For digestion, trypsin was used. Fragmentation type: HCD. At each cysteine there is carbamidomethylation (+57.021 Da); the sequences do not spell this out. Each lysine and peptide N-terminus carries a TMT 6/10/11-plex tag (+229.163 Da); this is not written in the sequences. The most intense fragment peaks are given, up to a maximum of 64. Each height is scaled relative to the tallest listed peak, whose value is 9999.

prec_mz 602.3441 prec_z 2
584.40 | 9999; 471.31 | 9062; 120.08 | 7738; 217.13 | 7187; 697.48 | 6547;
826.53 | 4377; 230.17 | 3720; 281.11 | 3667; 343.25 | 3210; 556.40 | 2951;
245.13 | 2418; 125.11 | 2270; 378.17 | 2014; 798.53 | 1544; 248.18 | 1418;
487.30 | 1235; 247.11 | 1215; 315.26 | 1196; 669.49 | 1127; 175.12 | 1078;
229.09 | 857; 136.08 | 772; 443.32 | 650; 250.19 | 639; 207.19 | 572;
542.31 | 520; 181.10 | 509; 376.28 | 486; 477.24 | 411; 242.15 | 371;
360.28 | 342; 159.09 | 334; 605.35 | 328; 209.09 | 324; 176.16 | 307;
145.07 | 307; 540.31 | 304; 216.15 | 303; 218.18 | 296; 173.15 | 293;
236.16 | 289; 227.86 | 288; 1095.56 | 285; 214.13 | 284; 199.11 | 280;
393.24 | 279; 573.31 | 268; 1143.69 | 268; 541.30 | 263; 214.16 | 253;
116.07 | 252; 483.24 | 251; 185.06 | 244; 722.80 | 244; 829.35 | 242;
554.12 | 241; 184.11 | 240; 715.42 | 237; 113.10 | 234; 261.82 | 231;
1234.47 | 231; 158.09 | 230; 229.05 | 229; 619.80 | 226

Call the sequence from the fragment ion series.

The 2+ precursor at m/z 602.3441 corresponds to a neutral mass of 1202.674 Da.

b-ion ladder, read starting at the N-terminus, from a single proton (1.007):
b1 343.25: +342.24 = L/I with the terminal +229.16
b2 471.31: +128.06 = Q
b3 584.40: +113.09 = L/I
b4 697.48: +113.08 = L/I
b5 826.53: +129.05 = E
Mass difference, last b ion to MH+ minus H2O: 359.14 = a stretch that the mass alone does not identify

From these steps alone: LQLLE[359.14 Da]. Mass does not tell L from I, so L stands for either.

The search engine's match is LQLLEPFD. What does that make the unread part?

359.14 Da is PFD, whose residues add up to 359.148.
Total: 1202.675 Da calculated, 1202.674 Da from the precursor.

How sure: 98%
Matched peaks:
120.08 F immonium
214.16 internal QL-CO
217.13 internal PF-CO
230.17 cleaved tag
242.15 internal QL
245.13 internal PF
281.11 y2
315.26 a1
343.25 b1
378.17 y3
443.32 a2
471.31 b2
556.40 a3
584.40 b3
669.49 a4
697.48 b4
798.53 a5
826.53 b5